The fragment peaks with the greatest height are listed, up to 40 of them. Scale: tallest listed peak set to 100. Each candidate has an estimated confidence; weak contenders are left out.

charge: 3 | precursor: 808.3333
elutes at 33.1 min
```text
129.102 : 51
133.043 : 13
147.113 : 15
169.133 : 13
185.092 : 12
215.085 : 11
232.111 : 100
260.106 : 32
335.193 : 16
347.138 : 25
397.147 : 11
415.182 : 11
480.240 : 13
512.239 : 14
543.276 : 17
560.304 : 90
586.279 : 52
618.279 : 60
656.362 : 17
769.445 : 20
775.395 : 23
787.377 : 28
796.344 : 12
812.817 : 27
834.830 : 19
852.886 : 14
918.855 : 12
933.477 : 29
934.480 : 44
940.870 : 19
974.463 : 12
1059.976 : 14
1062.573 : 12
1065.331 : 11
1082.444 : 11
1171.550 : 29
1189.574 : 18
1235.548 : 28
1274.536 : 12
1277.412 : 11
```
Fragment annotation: 232.111 (a2), 560.304 (y5), 129.102 (y1-H2O), 260.106 (b2), 347.138 (b3), 940.870 (y17(2+)), 543.276 (y5-NH3), 335.193 (y3), 147.113 (y1), 133.043 (a1), 1274.536 (y11), 1082.444 (y20(2+))
Peptide candidates:
1. C[Carbamidomethyl]VSPVPDPSATPEDEEDPQSTK with a calcium ion in place of two protons (+37.947 Da); the site is not settled (40%)

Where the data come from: Species: Prevotella intermedia ATCC 25611 = DSM 20706. The sample: strain: ATCC 25611; medium: brain-heart infusion and tryptic soy broth with hemin, vitamin K and cysteine; time: 24 h growth. The protease here was trypsin. MS/MS acquired on Orbitrap Fusion Lumos.